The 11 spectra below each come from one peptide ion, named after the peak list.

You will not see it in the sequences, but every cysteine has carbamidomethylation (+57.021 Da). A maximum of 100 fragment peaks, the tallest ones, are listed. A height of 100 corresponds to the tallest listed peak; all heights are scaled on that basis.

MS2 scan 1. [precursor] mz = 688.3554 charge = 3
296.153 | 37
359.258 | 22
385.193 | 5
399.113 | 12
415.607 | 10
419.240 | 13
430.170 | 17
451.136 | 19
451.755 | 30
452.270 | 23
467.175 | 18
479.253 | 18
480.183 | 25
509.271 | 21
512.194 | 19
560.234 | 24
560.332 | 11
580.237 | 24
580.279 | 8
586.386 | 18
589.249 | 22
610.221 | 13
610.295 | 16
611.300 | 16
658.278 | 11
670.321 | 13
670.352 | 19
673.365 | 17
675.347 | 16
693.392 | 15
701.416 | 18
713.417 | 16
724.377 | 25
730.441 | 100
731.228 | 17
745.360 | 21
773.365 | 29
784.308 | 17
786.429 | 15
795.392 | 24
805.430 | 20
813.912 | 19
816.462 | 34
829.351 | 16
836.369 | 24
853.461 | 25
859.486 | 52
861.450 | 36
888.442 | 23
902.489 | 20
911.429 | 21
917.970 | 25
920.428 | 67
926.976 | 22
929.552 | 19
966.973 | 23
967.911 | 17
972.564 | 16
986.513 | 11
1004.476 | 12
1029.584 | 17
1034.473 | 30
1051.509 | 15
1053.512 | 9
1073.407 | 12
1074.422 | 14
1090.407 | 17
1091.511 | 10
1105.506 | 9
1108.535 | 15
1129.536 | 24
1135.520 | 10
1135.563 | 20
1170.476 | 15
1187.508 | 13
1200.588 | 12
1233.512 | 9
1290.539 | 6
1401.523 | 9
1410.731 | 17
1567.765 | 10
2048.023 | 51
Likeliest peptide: LHDLMYFNTLNNIDVIK [very high]
PTMs: none | Formula: C94H147N23O27S | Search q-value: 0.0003 | Protein match: Cytosolic phospholipase A2 (Pla2g4a, P47713) | Protein positions: 692-708 | Residues whose order the peaks leave open: L1-L4, L10-N11, N12-I13, V15-K17
Ions assigned: y(3) at 359.26, b(4) at 479.25, b(5) at 610.30, y(6) at 701.42, b(6) at 773.37, b(13)^2 at 795.39, b(7) at 920.43, y(16)-NH3^2 at 966.97, y(9) at 1029.58, b(8) at 1034.47, b(9) at 1135.52, y(13)-NH3 at 1567.77

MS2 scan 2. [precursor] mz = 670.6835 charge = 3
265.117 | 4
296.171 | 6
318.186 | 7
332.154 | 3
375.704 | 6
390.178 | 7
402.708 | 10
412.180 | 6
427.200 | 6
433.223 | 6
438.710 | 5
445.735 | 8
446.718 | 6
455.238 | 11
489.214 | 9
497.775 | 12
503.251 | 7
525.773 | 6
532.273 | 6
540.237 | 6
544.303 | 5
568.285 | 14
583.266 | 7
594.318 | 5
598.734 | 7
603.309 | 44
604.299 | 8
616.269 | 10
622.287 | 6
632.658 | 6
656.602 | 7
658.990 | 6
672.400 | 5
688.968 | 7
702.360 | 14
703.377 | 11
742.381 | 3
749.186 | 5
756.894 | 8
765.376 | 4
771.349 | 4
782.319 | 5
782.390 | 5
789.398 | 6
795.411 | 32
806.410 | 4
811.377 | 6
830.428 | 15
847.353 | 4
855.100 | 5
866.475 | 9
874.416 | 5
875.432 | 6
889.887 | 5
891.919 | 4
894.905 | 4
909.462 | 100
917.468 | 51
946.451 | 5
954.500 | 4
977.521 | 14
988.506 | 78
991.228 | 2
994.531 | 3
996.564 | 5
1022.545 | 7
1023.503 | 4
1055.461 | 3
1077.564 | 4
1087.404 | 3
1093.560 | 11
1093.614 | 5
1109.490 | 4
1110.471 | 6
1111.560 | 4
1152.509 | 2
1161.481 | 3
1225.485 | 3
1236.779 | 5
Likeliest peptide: VIHMSLNNIASQVDNLNK [high]
PTMs: none | Formula: C85H144N26O28S | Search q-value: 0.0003 | Protein match: Predicted gene, 61592 (Gm61592, A0ABA7IW14) | Protein positions: 28-45 | Residues whose order the peaks leave open: V1-S5, L6-N7, Q12-V13, D14-K18
Ions assigned: b(8)-NH3^2 at 446.72, b(8)^2 at 455.24, b(5) at 568.29, y(5) at 603.31, y(14)-NH3^2 at 756.89, b(7) at 795.41, y(7) at 830.43, b(8) at 909.46, y(8) at 917.47, y(9) at 988.51, b(9) at 1022.55, b(10) at 1093.56

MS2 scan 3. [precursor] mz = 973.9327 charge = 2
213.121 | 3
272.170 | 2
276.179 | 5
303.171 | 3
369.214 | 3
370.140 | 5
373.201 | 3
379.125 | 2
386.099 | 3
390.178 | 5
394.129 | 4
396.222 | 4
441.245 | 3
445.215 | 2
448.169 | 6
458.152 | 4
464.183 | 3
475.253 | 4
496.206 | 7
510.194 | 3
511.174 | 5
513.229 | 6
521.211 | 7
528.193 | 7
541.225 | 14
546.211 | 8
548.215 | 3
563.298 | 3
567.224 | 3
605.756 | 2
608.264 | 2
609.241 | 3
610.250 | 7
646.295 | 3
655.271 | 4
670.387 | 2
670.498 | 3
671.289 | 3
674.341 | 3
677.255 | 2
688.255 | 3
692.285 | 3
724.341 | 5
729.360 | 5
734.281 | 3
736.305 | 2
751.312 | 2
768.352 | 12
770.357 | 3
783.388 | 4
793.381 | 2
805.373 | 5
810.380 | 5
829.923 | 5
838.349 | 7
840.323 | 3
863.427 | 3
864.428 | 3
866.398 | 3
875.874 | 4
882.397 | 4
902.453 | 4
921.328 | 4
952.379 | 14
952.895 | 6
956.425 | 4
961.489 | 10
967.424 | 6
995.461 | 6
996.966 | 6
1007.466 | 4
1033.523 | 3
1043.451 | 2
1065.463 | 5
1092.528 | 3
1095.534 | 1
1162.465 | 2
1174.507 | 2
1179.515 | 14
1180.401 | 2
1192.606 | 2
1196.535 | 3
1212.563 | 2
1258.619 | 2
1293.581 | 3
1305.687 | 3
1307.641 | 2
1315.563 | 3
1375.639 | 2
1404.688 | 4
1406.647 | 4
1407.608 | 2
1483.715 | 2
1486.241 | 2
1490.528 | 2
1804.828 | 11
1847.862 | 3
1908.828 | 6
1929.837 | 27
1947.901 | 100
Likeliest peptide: (pyro)-QTDNVNLNLDTQSGCER [very high]
PTMs: cyclisation to pyroglutamate on the N-terminus | Formula: C76H123N25O33S | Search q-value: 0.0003 | Protein match: Disintegrin and metalloproteinase domain-containing protein 7 (Adam7, O35227) | Protein positions: 771-787 | Residues whose order the peaks leave open: Q1-D3, N4-V5, D10-T11, Q12-S13, C15-R17
Ions assigned: y(3) at 464.18, a(5) at 513.23, y(4) at 521.21, b(5) at 541.23, b(6) at 655.27, y(6) at 736.31, b(7)-NH3 at 751.31, b(7) at 768.35, y(14)^2 at 810.38, b(8) at 882.40, y(8) at 952.38, b(9) at 995.46, y(9) at 1065.46, y(10)-NH3 at 1162.47, y(10) at 1179.52, y(12) at 1406.65

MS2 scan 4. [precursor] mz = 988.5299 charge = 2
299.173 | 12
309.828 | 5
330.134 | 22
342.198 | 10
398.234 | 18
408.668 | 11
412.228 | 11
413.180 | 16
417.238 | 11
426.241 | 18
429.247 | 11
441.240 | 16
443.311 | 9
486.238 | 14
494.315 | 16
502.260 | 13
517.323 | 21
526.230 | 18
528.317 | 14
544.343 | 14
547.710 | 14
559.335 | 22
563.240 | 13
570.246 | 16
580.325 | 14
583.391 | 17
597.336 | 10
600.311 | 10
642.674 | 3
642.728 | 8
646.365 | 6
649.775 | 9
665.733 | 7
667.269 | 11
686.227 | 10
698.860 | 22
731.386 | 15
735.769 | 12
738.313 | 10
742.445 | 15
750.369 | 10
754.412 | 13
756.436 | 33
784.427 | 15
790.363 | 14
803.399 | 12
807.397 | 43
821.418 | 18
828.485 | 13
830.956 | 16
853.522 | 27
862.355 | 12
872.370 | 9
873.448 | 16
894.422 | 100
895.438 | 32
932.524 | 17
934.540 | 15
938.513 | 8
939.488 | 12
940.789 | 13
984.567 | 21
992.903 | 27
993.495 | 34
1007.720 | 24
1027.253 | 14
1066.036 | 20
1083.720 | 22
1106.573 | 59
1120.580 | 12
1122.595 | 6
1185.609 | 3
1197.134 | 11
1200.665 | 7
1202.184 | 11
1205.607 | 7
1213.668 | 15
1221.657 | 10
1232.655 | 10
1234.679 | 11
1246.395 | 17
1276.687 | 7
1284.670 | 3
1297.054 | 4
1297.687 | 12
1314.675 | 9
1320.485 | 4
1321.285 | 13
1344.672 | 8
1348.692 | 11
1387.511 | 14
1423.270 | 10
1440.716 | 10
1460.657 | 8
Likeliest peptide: ANIVMVLEIVSGGELFER [high]
PTMs: none | Formula: C88H146N22O27S | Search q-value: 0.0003 | Protein match: Myosin light chain kinase, smooth muscle (Mylk, Q6PDN3) | Protein positions: 1554-1571 | Residues whose order the peaks leave open: A1-I3, M5-V6, L7-E8, G13-R18
Ions assigned: b(3) at 299.17, int(VLE) at 342.20, b(4) at 398.23, y(6) at 750.37, y(7)-NH3 at 790.36, y(7) at 807.40, y(8) at 894.42, y(9) at 993.50, y(10) at 1106.57, y(12) at 1348.69

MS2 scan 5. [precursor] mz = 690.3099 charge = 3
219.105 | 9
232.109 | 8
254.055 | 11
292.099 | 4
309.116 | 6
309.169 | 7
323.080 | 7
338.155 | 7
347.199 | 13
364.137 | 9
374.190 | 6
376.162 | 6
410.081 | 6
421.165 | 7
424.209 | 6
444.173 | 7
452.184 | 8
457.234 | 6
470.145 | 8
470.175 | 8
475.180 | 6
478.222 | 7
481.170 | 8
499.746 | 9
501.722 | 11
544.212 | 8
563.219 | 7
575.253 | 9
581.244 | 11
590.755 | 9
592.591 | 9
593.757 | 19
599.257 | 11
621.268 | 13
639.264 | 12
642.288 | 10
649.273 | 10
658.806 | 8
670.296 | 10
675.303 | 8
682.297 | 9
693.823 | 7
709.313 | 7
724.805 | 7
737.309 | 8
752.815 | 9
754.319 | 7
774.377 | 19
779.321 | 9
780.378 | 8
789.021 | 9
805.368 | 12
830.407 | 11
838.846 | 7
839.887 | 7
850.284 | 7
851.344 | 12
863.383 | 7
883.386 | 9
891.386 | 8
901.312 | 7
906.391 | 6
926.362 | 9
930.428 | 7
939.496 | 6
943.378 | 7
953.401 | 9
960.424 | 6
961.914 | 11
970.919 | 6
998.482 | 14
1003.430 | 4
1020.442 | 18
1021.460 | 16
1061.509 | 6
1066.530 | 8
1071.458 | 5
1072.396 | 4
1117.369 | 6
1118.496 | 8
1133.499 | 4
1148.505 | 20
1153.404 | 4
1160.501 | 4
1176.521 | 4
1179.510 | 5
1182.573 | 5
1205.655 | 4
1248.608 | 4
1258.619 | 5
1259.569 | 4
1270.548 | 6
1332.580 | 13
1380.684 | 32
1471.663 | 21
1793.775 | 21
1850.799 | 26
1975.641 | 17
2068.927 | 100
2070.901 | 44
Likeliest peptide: FAAGHDAEGSQSHVHFDEK [very high]
PTMs: none | Formula: C89H125N27O31 | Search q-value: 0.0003 | Protein match: Adipose-secreted signaling protein (Adissp, Q9D1K7) | Protein positions: 17-35 | Residues whose order the peaks leave open: F1-A2, A3-D6, E8-S10, S12-H13, H15-F16
Ions assigned: y(5)^2 at 338.16, y(8)^2 at 499.75, b(6)-H2O at 581.24, b(6) at 599.26, b(13)-H2O^2 at 639.26, b(7) at 670.30, y(5) at 675.30, y(6) at 774.38, b(16)^2 at 839.89, b(10) at 943.38, b(18)-NH3^2 at 953.40, b(18)^2 at 961.91, y(8) at 998.48, b(11) at 1071.46, b(17) at 1793.78, y(17) at 1850.80, precursor at 2068.93

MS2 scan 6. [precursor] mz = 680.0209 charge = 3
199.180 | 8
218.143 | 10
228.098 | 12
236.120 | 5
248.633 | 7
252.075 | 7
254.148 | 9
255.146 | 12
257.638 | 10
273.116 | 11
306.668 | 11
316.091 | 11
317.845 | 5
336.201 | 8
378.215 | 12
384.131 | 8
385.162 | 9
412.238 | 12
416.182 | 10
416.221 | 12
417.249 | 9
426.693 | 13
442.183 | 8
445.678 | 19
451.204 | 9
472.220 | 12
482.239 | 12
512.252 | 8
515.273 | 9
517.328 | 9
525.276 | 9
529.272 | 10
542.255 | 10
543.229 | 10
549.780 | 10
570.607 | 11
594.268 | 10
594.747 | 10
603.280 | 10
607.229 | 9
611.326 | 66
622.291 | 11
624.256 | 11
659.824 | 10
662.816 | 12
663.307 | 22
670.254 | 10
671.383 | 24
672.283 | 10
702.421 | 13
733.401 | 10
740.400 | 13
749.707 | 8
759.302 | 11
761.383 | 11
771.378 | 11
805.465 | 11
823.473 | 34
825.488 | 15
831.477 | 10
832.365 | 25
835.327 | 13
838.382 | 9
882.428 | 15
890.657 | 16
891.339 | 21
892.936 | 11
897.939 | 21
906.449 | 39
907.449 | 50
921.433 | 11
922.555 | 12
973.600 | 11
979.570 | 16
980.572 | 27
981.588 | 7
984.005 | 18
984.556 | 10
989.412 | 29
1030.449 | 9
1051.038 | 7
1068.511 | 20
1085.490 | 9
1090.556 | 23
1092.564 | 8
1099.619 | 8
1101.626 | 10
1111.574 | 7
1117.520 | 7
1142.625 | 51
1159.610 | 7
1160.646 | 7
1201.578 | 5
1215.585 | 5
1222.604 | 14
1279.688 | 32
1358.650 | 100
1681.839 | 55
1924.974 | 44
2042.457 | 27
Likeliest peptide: LLMSDAQHYGVIVPHTTR [very high]
PTMs: none | Formula: C90H144N26O26S | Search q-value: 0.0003 | Protein match: MAGUK p55 subfamily member 7 (Mpp7, Q8BVD5) | Protein positions: 388-405 | Residues whose order the peaks leave open: M3-Q7, I12-V13, H15-R18
Ions assigned: a(2) at 199.18, y(4)-H2O^2 at 248.63, y(4)^2 at 257.64, y(7)^2 at 412.24, b(5)-H2O at 542.26, y(5) at 611.33, y(7)-H2O at 805.47, y(7) at 823.47, y(16)-NH3^2 at 897.94, y(16)^2 at 906.45, y(8) at 922.56, y(9) at 979.57, y(10) at 1142.63, b(11) at 1215.59, y(11) at 1279.69, y(17) at 1924.97

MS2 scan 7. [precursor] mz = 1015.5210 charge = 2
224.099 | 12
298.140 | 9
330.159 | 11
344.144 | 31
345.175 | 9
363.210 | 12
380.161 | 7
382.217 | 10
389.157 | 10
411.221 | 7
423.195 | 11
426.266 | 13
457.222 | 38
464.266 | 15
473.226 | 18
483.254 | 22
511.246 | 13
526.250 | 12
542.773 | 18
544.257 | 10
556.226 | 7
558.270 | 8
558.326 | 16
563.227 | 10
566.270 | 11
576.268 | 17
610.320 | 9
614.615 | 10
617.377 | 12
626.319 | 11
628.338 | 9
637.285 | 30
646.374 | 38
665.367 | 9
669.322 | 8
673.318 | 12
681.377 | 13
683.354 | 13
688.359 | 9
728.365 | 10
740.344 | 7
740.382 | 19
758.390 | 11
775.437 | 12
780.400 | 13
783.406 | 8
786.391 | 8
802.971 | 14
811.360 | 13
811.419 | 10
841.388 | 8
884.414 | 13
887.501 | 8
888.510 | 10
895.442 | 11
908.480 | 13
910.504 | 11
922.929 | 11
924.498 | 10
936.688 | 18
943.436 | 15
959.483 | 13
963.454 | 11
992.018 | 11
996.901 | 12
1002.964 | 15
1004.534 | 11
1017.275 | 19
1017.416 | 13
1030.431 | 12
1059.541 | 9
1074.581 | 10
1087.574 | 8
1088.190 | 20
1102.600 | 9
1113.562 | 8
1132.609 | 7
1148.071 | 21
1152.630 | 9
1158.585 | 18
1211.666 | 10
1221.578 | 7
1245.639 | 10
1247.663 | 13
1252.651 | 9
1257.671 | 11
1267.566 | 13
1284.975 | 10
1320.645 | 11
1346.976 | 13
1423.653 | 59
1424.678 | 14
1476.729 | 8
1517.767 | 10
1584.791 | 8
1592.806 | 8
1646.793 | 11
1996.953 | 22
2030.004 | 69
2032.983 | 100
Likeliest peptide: VDEITDLNDQLQSLEVAK [high]
PTMs: none | Formula: C86H144N22O34 | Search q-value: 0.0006 | Protein match: Cilia- and flagella-associated protein 157 (Cfap157, Q0VFX2) | Protein positions: 97-114 | Residues whose order the peaks leave open: V1-D2, D6-L7, N8-Q12, S13-L14, E15-K18
Ions assigned: b(3) at 344.14, b(4) at 457.22, b(5) at 558.27, y(6) at 646.37, y(13)-NH3^2 at 728.37, a(7) at 758.39, b(7) at 786.39, y(16)^2 at 908.48, y(10)-NH3 at 1113.56, b(14) at 1584.79

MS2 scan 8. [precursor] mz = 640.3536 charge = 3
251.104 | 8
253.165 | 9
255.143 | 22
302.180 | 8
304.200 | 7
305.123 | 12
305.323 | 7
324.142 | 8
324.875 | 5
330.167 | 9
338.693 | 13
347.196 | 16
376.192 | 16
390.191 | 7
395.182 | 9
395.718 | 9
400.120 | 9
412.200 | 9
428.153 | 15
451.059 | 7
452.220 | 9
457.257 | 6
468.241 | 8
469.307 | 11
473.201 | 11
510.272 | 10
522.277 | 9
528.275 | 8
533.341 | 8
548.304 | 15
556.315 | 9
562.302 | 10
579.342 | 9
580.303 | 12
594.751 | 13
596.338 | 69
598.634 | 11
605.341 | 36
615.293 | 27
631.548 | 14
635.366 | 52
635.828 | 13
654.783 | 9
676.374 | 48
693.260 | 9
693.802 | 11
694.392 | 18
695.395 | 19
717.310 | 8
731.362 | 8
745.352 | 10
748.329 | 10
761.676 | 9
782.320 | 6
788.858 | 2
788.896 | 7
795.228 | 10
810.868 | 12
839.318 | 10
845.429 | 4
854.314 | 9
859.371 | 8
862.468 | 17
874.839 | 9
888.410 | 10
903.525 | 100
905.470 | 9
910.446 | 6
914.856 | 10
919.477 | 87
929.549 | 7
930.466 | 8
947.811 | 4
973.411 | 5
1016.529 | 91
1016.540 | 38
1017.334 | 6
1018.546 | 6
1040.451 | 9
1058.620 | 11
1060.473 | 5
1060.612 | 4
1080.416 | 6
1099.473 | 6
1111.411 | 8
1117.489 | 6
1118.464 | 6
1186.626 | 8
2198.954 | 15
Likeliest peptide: KPLQEPPIPGWAGYLPR [high]
PTMs: none | Formula: C92H139N23O22 | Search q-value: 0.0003 | Protein match: Sperm-associated microtubule inner protein 5 (Spmip5, Q9CQT6) | Protein positions: 98-114 | Residues whose order the peaks leave open: K1-E5, P7-I8, G13-R17
Ions assigned: y(2)-NH3 at 255.14, y(6)^2 at 338.69, b(6)^2 at 347.20, int(PGWA) at 412.20, int(PLQE) at 468.24, b(5) at 596.34, y(5) at 605.34, y(6) at 676.37, y(7)-NH3 at 845.43, y(7) at 862.47, b(8) at 903.53, y(8) at 919.48, y(9) at 1016.53

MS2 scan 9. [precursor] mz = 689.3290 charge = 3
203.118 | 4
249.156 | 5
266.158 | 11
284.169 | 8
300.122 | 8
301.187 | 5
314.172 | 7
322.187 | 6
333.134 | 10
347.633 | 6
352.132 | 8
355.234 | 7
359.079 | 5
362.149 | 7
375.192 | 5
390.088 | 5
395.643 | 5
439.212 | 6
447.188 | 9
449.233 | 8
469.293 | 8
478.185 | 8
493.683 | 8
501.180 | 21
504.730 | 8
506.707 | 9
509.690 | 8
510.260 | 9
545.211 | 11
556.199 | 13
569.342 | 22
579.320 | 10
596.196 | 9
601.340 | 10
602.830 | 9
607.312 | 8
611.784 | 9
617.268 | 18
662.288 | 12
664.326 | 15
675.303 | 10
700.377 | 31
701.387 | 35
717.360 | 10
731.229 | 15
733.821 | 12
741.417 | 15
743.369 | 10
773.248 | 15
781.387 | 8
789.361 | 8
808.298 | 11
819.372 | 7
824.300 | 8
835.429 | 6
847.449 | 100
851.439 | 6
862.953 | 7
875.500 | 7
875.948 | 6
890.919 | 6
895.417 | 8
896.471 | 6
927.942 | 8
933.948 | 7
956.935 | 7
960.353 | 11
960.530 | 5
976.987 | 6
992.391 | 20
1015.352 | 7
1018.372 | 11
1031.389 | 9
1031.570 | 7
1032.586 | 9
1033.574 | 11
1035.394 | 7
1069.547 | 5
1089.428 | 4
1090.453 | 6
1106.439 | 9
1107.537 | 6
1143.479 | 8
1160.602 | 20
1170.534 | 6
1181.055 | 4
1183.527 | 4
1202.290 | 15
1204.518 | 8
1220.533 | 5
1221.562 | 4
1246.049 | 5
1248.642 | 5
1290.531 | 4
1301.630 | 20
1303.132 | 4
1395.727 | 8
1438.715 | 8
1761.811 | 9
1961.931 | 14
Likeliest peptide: NPNDNDHVEAIFMTLAHK [high]
PTMs: none | Formula: C89H136N26O29S | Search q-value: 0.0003 | Protein match: Ras-related protein Rab-33B (Rab33b, O35963) | Protein positions: 181-198 | Residues whose order the peaks leave open: N1-P2, N3-V8, T14-A16, H17-K18
Ions assigned: y(2)-H2O at 266.16, y(2) at 284.17, int(EAI) at 314.17, int(LAH) at 322.19, b(7)-NH3^2 at 395.64, b(9)-NH3^2 at 509.69, b(10)-NH3^2 at 545.21, int(PNDND) at 556.20, y(5) at 569.34, b(12)-NH3^2 at 675.30, y(6) at 700.38, y(7) at 847.45, y(16)^2 at 927.94, y(8) at 960.53, b(9)-NH3 at 1018.37, y(9) at 1031.57, b(9) at 1035.39, b(10)-NH3 at 1089.43, b(10) at 1106.44, y(10) at 1160.60

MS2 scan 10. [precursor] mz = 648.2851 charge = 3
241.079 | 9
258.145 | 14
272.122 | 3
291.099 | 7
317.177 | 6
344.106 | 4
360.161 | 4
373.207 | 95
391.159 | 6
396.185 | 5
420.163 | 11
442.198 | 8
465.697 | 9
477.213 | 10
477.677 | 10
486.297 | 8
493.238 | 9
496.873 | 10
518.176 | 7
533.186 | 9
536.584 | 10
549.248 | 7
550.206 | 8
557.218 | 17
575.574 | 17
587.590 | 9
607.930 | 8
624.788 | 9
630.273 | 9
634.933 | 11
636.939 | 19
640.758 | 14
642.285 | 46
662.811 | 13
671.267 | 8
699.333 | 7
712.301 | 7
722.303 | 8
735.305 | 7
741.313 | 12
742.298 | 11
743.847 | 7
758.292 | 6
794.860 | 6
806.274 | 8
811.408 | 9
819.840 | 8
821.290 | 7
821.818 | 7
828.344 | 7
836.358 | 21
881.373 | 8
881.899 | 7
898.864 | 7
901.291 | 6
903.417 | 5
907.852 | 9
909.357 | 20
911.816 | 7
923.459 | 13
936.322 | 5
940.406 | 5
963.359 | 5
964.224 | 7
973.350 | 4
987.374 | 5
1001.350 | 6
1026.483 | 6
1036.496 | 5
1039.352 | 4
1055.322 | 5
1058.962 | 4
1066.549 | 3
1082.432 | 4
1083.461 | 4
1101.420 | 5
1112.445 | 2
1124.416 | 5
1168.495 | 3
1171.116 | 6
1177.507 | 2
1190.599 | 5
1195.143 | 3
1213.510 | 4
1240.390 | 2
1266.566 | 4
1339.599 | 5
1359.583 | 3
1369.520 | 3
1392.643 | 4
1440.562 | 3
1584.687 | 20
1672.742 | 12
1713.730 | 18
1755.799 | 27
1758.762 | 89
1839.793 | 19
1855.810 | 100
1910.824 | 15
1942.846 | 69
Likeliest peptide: SPSSTCCKNCQFLPEK [high]
PTMs: only the fixed ones | Formula: C79H127N23O28S3 | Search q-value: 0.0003 | Protein match: Disintegrin and metalloproteinase domain-containing protein 32 (Adam32, Q8K410) | Protein positions: 436-451 | Residues whose order the peaks leave open: T5-F12, P14-E15
Ions assigned: y(2)-H2O at 258.15, b(3) at 272.12, y(3) at 373.21, b(5)-H2O at 442.20, y(4) at 486.30, int(CQFL) at 549.25, int(TCCK) at 550.21, precursor-H2O^3 at 642.29, y(13)^2 at 836.36, b(15)^2 at 898.86, b(12)-NH3 at 1440.56, y(12) at 1584.69, y(14) at 1758.76, y(15) at 1855.81, precursor at 1942.85

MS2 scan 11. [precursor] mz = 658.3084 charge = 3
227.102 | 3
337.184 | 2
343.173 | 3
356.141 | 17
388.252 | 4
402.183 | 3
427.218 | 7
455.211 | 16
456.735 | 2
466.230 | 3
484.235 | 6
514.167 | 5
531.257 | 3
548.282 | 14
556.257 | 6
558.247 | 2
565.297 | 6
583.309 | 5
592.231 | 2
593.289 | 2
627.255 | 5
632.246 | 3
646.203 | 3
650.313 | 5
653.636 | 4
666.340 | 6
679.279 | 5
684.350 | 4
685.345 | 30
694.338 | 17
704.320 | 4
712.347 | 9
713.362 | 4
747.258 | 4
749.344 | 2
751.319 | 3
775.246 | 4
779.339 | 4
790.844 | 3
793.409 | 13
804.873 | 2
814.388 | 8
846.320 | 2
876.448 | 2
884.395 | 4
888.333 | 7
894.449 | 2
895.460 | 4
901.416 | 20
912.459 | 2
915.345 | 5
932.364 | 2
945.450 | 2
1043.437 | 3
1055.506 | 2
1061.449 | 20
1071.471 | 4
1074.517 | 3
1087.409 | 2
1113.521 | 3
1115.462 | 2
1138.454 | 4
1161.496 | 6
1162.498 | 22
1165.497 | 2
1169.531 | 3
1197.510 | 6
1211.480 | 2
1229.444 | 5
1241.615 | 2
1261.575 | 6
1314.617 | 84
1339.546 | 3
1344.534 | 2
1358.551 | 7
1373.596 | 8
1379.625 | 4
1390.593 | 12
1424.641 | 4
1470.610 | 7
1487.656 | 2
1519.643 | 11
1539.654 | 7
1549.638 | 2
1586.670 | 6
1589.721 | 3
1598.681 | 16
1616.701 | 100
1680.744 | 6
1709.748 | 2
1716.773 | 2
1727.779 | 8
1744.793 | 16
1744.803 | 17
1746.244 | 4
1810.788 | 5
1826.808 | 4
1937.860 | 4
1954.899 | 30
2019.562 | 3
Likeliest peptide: EVKPEEVTCSEHCLQK [very high]
PTMs: only the fixed ones | Formula: C81H133N23O30S2 | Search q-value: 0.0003 | Protein match: Mitochondrial import inner membrane translocase subunit Tim9 (Timm9, Q9WV98) | Protein positions: 40-55 | Residues whose order the peaks leave open: E1-V2, L14-Q15
Ions assigned: int(PE) at 227.10, y(5)^2 at 343.17, int(PEE) at 356.14, y(3) at 388.25, int(PEEV) at 455.21, b(8)^2 at 456.74, int(KPEE) at 484.24, int(CSEH) at 514.17, y(4)-NH3 at 531.26, y(4) at 548.28, int(PEEVT) at 556.26, b(5)-H2O at 565.30, b(5) at 583.31, a(6) at 684.35, y(5) at 685.35, b(6)-H2O at 694.34, b(12)-H2O^2 at 704.32, b(6) at 712.35, y(12)-H2O^2 at 751.32, b(7)-H2O at 793.41, y(6) at 814.39, y(7)-NH3 at 884.40, b(8)-H2O at 894.45, y(7) at 901.42, b(8) at 912.46, y(8)-H2O at 1043.44, y(8) at 1061.45, y(9) at 1162.50, y(10) at 1261.58, y(11)-NH3 at 1373.60, y(11) at 1390.59, y(12) at 1519.64, y(13)-H2O at 1598.68, y(13) at 1616.70, b(14)-H2O at 1680.74, y(14)-NH3 at 1727.78, y(14) at 1744.80, b(15) at 1826.81

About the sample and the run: The material is from Mus musculus. Enzymatic digestion was performed using trypsin. Run on timsTOF Pro. Processing: isotope clusters collapsed and converted to charge 1; other peaks left as measured.